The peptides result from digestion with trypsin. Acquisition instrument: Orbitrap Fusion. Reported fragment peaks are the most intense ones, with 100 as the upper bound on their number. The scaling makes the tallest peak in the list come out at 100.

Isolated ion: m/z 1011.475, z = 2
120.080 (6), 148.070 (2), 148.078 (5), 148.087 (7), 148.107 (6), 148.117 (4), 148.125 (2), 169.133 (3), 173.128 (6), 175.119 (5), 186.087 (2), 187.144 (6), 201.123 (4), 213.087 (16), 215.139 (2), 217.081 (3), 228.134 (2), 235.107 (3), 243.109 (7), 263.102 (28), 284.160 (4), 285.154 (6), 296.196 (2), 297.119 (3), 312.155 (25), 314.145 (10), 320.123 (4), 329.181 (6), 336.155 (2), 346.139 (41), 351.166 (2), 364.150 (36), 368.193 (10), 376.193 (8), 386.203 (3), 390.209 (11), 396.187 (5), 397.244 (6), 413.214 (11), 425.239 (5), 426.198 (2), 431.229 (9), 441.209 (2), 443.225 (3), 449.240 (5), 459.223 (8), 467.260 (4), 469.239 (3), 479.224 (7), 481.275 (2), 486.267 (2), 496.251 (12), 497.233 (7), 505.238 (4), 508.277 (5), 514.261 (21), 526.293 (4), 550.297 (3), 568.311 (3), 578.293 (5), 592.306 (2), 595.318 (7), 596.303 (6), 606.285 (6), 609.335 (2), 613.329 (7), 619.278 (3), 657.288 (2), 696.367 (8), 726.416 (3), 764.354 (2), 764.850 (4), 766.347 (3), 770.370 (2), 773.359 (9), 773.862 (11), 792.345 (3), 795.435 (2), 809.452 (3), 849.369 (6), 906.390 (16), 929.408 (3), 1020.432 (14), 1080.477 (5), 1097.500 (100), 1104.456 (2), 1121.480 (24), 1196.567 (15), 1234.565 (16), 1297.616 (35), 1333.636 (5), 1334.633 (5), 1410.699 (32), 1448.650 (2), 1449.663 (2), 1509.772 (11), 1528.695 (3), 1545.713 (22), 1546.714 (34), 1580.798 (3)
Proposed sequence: FDTIPDVLTNGGGETEGGSR 0.99
Calculated mass: 2020.9338 Da
Share of listed intensity explained: 41%
Cleavages seen: 15 of 19
Stretches of unproven order: F1-D2, G13-E14, G17-S19
What each peak is: 120.080 F immonium; 175.119 y1; 235.107 a2; 263.102 b2; 312.155 PDV internal; 336.155 a3; 346.139 b3-H2O; 364.150 b3; 376.193 y4; 386.203 LTNG internal; 425.239 IPDV internal; 459.223 b4-H2O; 505.238 y5; 606.285 y6; 764.354 y16-H2O++; 764.850 y16-NH3++; 770.370 b7-H2O; 773.359 y16++; 773.862 y16++ M+1; 792.345 y8; 849.369 y9; 906.390 y10; 1020.432 y11; 1104.456 y12-NH3; 1121.480 y12; 1234.565 y13; 1333.636 y14; 1334.633 y14 M+1; 1448.650 y15; 1449.663 y15 M+1; 1528.695 y16-NH3; 1545.713 y16; 1546.714 y16 M+1
Probable co-eluting peptide: TVQNAVITVPAYFNDSQR/2 at m/z 1012.01, with 201.123 b2; 329.181 b3; 390.209 y3; 443.225 b4; 514.261 b5; 613.329 b6; 619.278 y5; 726.416 b7; 766.347 y6; 929.408 y7; 1097.500 y9; 1196.567 y10; 1297.616 y11; 1410.699 y12; 1509.772 y13; 1580.798 y14